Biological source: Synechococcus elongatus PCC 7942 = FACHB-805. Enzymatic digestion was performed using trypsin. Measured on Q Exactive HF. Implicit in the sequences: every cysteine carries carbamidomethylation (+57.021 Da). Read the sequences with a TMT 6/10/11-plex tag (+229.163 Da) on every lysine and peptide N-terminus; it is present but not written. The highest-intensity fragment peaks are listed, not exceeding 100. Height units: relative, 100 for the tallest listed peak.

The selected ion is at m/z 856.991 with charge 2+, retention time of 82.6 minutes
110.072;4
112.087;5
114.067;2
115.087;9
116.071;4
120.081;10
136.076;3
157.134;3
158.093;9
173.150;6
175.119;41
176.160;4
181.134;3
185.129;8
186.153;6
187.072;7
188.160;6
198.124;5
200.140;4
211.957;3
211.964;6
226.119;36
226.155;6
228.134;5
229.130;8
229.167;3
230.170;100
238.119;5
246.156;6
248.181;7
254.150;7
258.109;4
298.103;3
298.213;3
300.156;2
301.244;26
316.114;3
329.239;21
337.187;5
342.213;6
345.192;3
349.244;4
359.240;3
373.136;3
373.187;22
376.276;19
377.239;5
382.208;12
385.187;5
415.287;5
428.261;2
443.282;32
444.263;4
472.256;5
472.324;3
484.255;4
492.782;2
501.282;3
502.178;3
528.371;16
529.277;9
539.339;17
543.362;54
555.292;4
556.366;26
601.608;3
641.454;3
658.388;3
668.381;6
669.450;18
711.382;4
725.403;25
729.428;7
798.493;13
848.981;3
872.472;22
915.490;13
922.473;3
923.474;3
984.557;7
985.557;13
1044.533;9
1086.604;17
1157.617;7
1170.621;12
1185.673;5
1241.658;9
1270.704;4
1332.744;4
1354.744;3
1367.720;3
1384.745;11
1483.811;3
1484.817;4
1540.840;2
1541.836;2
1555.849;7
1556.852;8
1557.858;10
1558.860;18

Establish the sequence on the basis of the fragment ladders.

Precursor m/z 856.991 at 2+ works out to 1711.967 Da neutral mass.

y ions, from the C-terminus, starting at water plus a proton (19.018):
y1 175.119: +156.101 = R
y2 246.156: +71.037 = A
y3 359.240: +113.084 = L/I
y4 472.324: +113.084 = L/I
y5 543.362: +71.038 = A
y6 658.388: +115.026 = D
y7 729.428: +71.040 = A
y(n) 915.490: +186.062 = tentatively W, or A + D, or E + G, order unknown
y(n) 1044.533: +129.043 = E
y(n) 1157.617: +113.084 = L/I
y(n) 1270.704: +113.087 = L/I
y(n) 1384.745: +114.041 = N
Delta (MH+ - last y): 328.23 = V with the terminal +229.16

b ions, from the N-terminus, starting at a proton (1.007):
b1 329.239: +328.232 = V with the terminal +229.16
b2 443.282: +114.043 = N
b3 556.366: +113.084 = L/I
b4 669.450: +113.084 = L/I
b5 798.493: +129.043 = E
b(n) 984.557: +186.064 = tentatively W, or A + D, or E + G, order unknown
b(n) 1170.621: +186.064 = tentatively W, or A + D, or E + G, order unknown
b(n) 1241.658: +71.037 = A
b(n) 1354.744: +113.086 = L/I
From the end of the b ladder to the whole peptide (MH+, less water): 340.22 = residues left unassigned

Partial sequence: VNLLE[gap 186.064]ADALLAR. L is written for L/I.

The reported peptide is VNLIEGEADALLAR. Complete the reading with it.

186.064 = GE (calculated 186.064)
The whole peptide comes to 1711.967 Da, against 1711.967 measured.

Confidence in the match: high, 99%
Fragment ions: imm R-NH3 112.09, int. AL-CO 157.13, y1-NH3 158.09, y1 175.12, int. AL 185.13, int. EG 187.07, int. NL-CO 200.14, int. NL 228.13, y2-NH3 229.13, whole tag 230.17, y2 246.16, int. GEA 258.11, int. EGE-H2O 298.10, int. ALL 298.21, int. IEG 300.16, a1 301.24, int. EGE 316.11, b1 329.24, y3-NH3 342.21, y3 359.24, int. GEAD 373.14, a2 415.29, b2 443.28, y4 472.32, a3 528.37, b3-NH3 539.34, y5 543.36, b3 556.37, a4 641.45, y6 658.39, b4 669.45, y7 729.43, b5 798.49, y9 915.49, b7 984.56, y10 1044.53, y11 1157.62, b9 1170.62, b10 1241.66, y12 1270.70, b11 1354.74, y13-NH3 1367.72, y13 1384.75